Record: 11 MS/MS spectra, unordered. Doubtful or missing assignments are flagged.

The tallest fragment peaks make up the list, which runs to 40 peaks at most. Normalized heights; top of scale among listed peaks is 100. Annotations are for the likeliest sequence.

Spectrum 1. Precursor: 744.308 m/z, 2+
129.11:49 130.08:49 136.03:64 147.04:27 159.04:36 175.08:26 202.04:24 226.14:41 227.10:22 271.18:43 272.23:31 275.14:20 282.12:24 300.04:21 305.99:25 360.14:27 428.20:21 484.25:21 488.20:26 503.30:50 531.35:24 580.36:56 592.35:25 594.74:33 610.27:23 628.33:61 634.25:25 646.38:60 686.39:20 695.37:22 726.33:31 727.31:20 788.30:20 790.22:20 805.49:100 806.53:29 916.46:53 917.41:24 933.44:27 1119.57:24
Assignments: {"y1 +K": 147.04, "y2 +K": 275.14, "y5 +GGN": 503.30, "y6 +M": 634.25, "y8 +GN": 805.49, "y9 +Q": 933.44, "y10 +W": 1119.57, "b2 +SN": 202.04, "y1-H2O": 129.11, "y1-NH3": 130.08, "y4-H2O": 428.20, "y8-NH3": 788.30, "y11-H3PO4^2": 594.74, "b3-H3PO4": 271.18, "parent-H3PO4^2": 695.37, "imm. W": 159.04, "y8 iso1": 806.53}
Match: SNS(ph)WQGNMGGNKK (prob. 95%); or S(ph)NSWQGNMGGNKK (prob. 5%)
Positional isomers that this scan does not fully resolve.
Backbone bonds with an ion: 8 of 12
Residues the ladder does not order: S1-N2, G6-N7, G9-N11

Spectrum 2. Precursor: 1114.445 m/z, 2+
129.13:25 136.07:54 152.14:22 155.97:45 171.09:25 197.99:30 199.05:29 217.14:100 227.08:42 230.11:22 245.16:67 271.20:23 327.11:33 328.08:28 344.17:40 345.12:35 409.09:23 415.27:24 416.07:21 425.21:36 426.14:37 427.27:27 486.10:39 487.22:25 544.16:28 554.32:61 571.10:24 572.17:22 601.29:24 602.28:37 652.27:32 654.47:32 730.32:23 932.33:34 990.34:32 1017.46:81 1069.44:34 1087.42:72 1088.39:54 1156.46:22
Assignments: {"y1 +H": 155.97, "y2 +D": 271.20, "y5 +GSA": 486.10, "y6 +D": 601.29, "y7 +E": 730.32, "y9 +PY": 990.34, "y10 +P": 1087.42, "y10^2": 544.16, "y11-H3PO4": 1156.46, "b2-H2O": 197.99, "b3-H2O": 327.11, "b4-NH3": 425.21, "b5-H2O": 571.10, "imm. Y": 136.07, "y10 iso1": 1088.39}
Match: QSEPFVASQS(ph)PPYEDGSADH (prob. 75%); or QSEPFVAS(ph)QSPPYEDGSADH (prob. 15%)
Positional isomers that this scan does not fully resolve.

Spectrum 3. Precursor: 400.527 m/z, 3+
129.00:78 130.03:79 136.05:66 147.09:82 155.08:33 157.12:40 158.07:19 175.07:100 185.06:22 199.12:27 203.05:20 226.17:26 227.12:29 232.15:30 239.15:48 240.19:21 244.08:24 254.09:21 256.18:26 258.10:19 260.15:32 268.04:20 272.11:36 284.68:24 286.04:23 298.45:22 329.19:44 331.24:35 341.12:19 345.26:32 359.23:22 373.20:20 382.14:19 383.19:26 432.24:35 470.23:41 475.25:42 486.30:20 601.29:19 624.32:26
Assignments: {"y1 +K": 147.09, "y2 +L": 260.15, "y3 +A": 331.24, "b2 +VR": 256.18, "b4 +TE": 486.30, "y7-H3PO4^2": 373.20, "a3": 329.19, "y1-H2O or b2^2": 129.00}
Match: VRTES(ph)SEALK (prob. 50%); or VRTESS(ph)EALK (prob. 50%)
Positional isomers that this scan does not fully resolve.

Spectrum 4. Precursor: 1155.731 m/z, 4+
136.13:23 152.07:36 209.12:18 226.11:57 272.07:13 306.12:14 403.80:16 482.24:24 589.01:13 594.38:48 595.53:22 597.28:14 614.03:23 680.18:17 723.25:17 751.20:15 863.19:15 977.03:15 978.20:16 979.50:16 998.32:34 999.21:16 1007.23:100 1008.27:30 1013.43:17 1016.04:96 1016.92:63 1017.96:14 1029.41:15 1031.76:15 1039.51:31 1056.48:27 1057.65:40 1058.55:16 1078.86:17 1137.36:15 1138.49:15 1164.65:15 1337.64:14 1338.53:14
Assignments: nothing assigned
Match: no confident match

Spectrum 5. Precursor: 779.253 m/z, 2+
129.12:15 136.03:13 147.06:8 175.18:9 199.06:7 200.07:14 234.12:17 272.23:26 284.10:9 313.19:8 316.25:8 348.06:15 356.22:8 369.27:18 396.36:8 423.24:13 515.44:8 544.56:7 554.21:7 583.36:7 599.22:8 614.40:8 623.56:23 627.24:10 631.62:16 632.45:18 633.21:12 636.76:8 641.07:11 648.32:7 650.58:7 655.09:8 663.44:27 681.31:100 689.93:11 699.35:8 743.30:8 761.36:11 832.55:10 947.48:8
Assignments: nothing assigned
Match: unassigned

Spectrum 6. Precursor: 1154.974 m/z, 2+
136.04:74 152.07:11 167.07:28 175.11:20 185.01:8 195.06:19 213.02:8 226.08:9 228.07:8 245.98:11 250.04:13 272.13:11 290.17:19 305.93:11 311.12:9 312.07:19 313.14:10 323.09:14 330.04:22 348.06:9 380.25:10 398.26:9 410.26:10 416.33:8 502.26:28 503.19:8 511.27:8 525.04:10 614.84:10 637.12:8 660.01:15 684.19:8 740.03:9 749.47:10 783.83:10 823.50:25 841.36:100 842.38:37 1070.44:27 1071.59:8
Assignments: nothing assigned
Match: none found

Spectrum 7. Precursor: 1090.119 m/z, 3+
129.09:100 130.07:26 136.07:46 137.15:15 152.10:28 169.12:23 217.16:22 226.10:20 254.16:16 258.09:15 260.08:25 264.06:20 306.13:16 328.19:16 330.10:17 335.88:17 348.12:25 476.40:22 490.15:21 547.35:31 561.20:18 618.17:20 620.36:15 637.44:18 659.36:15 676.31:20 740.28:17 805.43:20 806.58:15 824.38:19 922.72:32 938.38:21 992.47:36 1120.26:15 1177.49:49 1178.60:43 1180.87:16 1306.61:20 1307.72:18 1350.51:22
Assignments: nothing assigned
Match: no peptide assigned

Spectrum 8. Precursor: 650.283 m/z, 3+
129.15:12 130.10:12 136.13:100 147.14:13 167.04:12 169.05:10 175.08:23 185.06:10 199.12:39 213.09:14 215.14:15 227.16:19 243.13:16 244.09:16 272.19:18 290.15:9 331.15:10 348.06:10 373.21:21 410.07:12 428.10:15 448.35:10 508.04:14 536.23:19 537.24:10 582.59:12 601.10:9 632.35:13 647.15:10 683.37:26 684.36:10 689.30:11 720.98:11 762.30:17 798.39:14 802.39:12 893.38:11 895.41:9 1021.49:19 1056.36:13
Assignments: {"y1 +R": 175.08, "y2 +P": 272.19, "y3 +T": 373.21, "y4 +Y": 536.23, "y5 +F": 683.37, "y6 +D": 798.39, "y7 +P": 895.41, "y7^2": 448.35, "b2 +LL": 227.16, "y9-H3PO4": 1021.49, "a2": 199.12, "imm. Y": 136.13, "y5 iso1": 684.36}
Match: LLGSENDTGS(ph)PDFYTPR (prob. 85%); or LLGS(ph)ENDTGSPDFYTPR (prob. 5%)
Positional isomers that this scan does not fully resolve.
Backbone bonds with an ion: 8 of 16
Residues the ladder does not order: G3-S10

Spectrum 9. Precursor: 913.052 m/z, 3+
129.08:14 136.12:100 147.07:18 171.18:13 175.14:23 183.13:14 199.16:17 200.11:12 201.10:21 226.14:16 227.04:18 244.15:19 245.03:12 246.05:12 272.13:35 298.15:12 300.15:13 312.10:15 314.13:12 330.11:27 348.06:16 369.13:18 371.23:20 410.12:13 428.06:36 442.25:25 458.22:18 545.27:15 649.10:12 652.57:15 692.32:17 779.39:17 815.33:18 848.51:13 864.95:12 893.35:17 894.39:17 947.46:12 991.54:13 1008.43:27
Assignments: nothing assigned
Match: not identified

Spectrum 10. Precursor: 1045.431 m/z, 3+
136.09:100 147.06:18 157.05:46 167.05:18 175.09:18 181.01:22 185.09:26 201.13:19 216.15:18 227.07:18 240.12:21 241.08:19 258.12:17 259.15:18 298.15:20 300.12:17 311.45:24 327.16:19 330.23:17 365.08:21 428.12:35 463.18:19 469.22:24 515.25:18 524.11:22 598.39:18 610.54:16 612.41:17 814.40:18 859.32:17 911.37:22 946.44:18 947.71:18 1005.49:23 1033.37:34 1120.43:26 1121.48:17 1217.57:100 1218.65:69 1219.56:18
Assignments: nothing assigned
Match: not identified

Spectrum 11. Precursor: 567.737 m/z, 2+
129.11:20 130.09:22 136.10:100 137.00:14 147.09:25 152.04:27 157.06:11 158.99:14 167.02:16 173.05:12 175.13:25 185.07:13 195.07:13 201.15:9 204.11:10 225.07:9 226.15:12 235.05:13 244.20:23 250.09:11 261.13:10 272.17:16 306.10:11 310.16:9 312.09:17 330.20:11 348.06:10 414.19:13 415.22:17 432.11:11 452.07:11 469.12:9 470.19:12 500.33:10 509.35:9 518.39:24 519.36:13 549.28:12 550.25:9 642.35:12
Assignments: {"y1 +R": 175.13, "y2 +P": 272.17, "b3 +EGG": 244.20, "y1-H2O": 157.06, "y5-H3PO4": 549.28, "b3-H2O": 226.15, "b5-H2O": 469.12, "b5-NH3": 470.19, "a2": 158.99, "a4": 330.20, "parent-H3PO4^2": 518.39}
Match: EGGNEPPT(ph)PR picked at isotope +1 (prob. 99%)
Backbone bonds with an ion: 3 of 9
Residues the ladder does not order: E1-G3, N4-T8

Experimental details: The sample comes from Mus musculus. Mass spectrometer used: Orbitrap Fusion Lumos. Fragments were measured at unit resolution, so match them within 0.5 m/z.